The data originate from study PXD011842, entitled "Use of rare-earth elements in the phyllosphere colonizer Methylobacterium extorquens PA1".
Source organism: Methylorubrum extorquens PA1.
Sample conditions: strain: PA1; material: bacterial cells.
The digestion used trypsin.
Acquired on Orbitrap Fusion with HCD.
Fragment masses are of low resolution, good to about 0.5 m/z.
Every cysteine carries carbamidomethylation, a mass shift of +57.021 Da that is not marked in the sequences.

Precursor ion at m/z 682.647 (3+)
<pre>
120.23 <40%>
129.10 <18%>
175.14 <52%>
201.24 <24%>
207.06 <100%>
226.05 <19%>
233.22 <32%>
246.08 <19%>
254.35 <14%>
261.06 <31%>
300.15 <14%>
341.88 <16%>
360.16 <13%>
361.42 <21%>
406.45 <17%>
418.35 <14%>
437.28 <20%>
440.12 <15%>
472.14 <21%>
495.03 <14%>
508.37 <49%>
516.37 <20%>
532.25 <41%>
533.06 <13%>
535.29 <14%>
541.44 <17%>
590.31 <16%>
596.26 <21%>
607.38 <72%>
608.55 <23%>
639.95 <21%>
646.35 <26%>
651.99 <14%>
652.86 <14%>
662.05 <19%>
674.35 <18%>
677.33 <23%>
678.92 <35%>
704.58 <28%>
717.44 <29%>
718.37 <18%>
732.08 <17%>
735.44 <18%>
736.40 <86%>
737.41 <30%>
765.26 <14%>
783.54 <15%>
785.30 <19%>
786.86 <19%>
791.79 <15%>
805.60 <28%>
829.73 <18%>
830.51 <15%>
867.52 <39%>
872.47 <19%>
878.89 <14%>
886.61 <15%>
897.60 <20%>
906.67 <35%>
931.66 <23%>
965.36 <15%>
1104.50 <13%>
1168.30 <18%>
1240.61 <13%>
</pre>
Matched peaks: {"y(1)": 175.14, "y(3)": 508.37, "y(4)": 607.38, "y(5)": 736.40, "y(6)": 867.52, "y(15)++": 906.67, "b(7)": 765.26, "b(8)++": 440.12, "y(12)-H2O++": 732.08, "y(15)-H2O++": 897.60, "a(2)": 207.06, "b(11)++ or y(4)-NH3": 590.31, "immonium F": 120.23, "y(4) iso1": 608.55, "y(5) iso1": 737.41}
Proposed peptide: SFDTDKALDDAMEVFWR
Match confidence: secure
Theoretical neutral mass: 2044.9200 Da; Share of listed intensity explained: 39%; Bond coverage: 8 of 16; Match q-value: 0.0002; Observed mass: 2044.919 Da; Residues the ladder does not order: S1-F2, D3-A7, D9-A11, F15-W16